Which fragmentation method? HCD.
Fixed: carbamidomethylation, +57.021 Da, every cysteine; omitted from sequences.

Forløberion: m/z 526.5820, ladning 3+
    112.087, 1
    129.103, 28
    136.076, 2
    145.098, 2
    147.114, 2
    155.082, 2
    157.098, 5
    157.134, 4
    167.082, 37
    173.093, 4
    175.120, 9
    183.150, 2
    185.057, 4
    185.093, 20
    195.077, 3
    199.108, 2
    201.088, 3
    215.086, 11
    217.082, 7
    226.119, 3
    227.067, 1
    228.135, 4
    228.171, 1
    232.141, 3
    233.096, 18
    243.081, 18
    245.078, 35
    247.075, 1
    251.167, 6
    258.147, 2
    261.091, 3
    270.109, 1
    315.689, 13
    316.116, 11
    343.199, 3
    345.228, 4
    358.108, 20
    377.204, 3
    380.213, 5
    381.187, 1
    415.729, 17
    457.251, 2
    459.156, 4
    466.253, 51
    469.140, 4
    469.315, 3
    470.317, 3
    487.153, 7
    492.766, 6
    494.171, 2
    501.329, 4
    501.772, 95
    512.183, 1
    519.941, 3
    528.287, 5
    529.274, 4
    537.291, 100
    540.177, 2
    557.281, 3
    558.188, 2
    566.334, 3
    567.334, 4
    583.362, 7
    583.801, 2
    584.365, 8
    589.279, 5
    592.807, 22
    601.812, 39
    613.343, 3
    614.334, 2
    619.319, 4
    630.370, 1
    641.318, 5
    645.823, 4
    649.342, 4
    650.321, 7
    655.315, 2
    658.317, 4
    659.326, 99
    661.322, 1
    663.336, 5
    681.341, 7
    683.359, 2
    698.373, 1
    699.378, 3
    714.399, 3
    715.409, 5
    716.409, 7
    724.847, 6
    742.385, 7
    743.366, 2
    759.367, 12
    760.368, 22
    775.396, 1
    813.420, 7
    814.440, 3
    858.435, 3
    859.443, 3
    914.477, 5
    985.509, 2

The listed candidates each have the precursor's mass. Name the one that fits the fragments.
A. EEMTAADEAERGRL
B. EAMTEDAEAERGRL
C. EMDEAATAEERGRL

C = EMDEAATAEERGRL.

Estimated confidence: high, 99%
Fragment matches:
112.087  Imm-R-NH3
145.098  int(AT-CO)
155.082  int(AT-H2O)
173.093  int(AT)
201.088  int(EA)
217.082  int(DE-CO)
227.067  int(DE-H2O)
233.096  a2
243.081  b2-H2O
245.078  int(DE)
247.075  int(MD)
251.167  y4++
261.091  b2
315.689  y5++
316.116  int(DEA)
345.228  y3
358.108  b3-H2O
380.213  y6++
415.729  y7++
457.251  y8-H2O++
466.253  y8++
487.153  b4-H2O
492.766  y9-H2O++
501.329  y4
501.772  y9++
528.287  y10-H2O++
537.291  y10++
558.188  b5-H2O
592.807  y11-H2O++
601.812  y11++
613.343  y5-NH3
630.370  y5
650.321  y12-H2O++
659.326  y12++
724.847  y13++
742.385  y6-NH3
813.420  y7-NH3
914.477  y8-NH3
985.509  y9-NH3